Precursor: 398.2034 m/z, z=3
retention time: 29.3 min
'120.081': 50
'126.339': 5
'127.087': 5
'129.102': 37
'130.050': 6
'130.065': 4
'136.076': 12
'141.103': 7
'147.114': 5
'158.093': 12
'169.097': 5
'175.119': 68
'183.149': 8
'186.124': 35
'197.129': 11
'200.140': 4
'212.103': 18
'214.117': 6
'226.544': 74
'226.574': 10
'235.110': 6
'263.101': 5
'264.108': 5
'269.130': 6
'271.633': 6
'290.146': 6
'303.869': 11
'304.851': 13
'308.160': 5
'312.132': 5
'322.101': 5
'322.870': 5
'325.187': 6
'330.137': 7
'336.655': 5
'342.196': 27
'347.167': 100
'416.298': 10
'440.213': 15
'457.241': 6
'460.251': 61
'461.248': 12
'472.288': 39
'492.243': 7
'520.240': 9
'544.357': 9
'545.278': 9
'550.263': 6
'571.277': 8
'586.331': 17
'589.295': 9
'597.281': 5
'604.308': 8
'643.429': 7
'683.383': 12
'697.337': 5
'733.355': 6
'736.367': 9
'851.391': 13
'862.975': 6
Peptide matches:
1. NVKDFELGDR (confidence 99%)
Modifications: none
Elemental formula: C51H81N15O18
Monoisotopic mass: 1191.5884 Da
Bonds covered: 8 of 9
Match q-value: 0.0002
Source protein: GroES-like protein (FOMPIDRAFT_1025045, S8DWD0)
Order not fixed by the main ion series: N1-V2
Peak labels: 175.119 = y1, 290.146 = y2, 347.167 = y3, 460.251 = y4, 589.295 = y5, 736.367 = y6, 851.391 = y7, 214.117 = b2, 457.241 = b4, 604.308 = b5, 733.355 = b6, 158.093 = y1-NH3, 330.137 = y3-NH3, 325.187 = b3-NH3, 440.213 = b4-NH3, 186.124 = a2, 235.110 = int DF-CO, 263.101 = int DF, 520.240 = int KDFE, 120.081 = immonium F

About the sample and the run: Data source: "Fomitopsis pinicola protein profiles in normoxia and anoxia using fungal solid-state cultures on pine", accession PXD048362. The sample under study is from Fomitopsis pinicola. Enzyme: trypsin. Instrument for these spectra: Orbitrap Exploris 480.